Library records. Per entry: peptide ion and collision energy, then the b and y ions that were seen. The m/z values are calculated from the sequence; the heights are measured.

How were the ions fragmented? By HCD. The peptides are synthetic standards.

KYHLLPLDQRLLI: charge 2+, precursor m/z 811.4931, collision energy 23
542.3085 <333> b4
642.4297 <500> y5
655.3926 <833> b5
665.9139 <500> y11^2
745.9457 <333> b12^2
747.4456 <333> y12^2
967.5935 <1000> y8
980.5564 <333> b8
1080.6776 <333> y9

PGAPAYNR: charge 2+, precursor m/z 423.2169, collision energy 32
155.0815 <800> b2
175.1190 <90> y1
226.1186 <370> b3
289.1619 <30> y2
310.6612 <270> y5^2
323.1714 <20> b4
346.1797 <20> y6^2
452.2252 <100> y3
523.2623 <190> y4
620.3151 <1000> y5
691.3522 <190> y6
748.3737 <720> y7

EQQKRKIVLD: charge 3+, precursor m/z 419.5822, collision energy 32
134.0448 <1000> y1
247.1288 <296> y2
258.1085 <56> b2
399.7327 <37> b6^2
436.2898 <56> y7^2
456.2747 <111> b7^2
500.3191 <148> y8^2
505.8089 <426> b8^2
562.3510 <241> b9^2
564.3484 <56> y9^2

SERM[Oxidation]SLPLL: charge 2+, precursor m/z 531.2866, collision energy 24
132.1019 <100> y1
245.1860 <30> y2
342.2387 <730> y3
360.6709 <90> b6^2
409.1973 <820> b7^2
455.3228 <10> y4
465.7393 <390> b8^2
607.2504 <30> b5
720.3345 <1000> b6
845.4913 <10> y7
930.4713 <200> b8

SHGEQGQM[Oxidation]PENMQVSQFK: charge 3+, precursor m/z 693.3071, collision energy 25
147.1128 <90> y1
225.0982 <160> b2
294.1812 <140> y2
362.6541 <230> b7^2
411.1623 <40> b4
436.1718 <700> b8^2
509.2718 <350> y4
539.2208 <150> b5
549.2195 <130> b10^2
596.2423 <50> b6
604.2924 <950> y10^2
606.2409 <150> b11^2
608.3402 <220> y5
671.7612 <240> b12^2
677.8101 <330> y11^2
724.3009 <630> b7
735.7905 <80> b13^2
736.3988 <240> y6
785.3246 <120> b14^2
867.4393 <250> y7
871.3363 <920> b8
981.4822 <540> y8
1097.4316 <40> b10
1110.5248 <90> y9
1207.5776 <1000> y10
1211.4746 <30> b11

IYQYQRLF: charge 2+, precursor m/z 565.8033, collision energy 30
166.0863 <920> y1
277.1547 <220> b2
405.2133 <100> b3
426.7218 <70> b6^2
435.2714 <140> y3
509.2613 <100> y7^2
563.3300 <200> y4
726.3933 <670> y5
852.4363 <80> b6
854.4519 <1000> y6
1017.5153 <300> y7

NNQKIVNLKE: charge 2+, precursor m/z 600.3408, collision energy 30
148.0604 <1000> y1
229.0931 <353> b2
276.1554 <882> y2
357.1517 <235> b3
389.2395 <177> y3
406.2247 <177> b7^2
503.2824 <412> y4
543.3193 <294> y9^2
598.3307 <353> b5
602.3508 <353> y5
697.3992 <353> b6
715.4349 <294> y6
811.4421 <294> b7
924.5261 <412> b8
971.5884 <177> y8

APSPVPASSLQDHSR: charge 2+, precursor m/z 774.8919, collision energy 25
169.0972 <120> b2
256.1292 <110> b3
353.1819 <60> b4
399.2099 <170> y3
452.2504 <430> b5
549.2703 <520> y10^2
620.3402 <20> b7
647.3309 <330> y12^2
690.8469 <210> y13^2
739.3734 <150> y14^2
842.4115 <30> y7
929.4435 <70> y8
1000.4807 <30> y9
1097.5334 <1000> y10
1150.5739 <70> b12
1293.6545 <100> y12
1380.6866 <110> y13

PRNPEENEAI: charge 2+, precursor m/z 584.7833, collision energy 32
132.1019 <360> y1
203.1390 <270> y2
254.1611 <180> b2
297.6534 <100> b5^2
362.1747 <140> b6^2
368.2041 <200> b3
419.1961 <500> b7^2
483.7174 <1000> b8^2
519.2360 <260> b9^2
594.2994 <330> b5
723.3420 <540> b6
837.3849 <580> b7
966.4276 <870> b8
1037.4647 <480> b9
1071.5065 <30> y9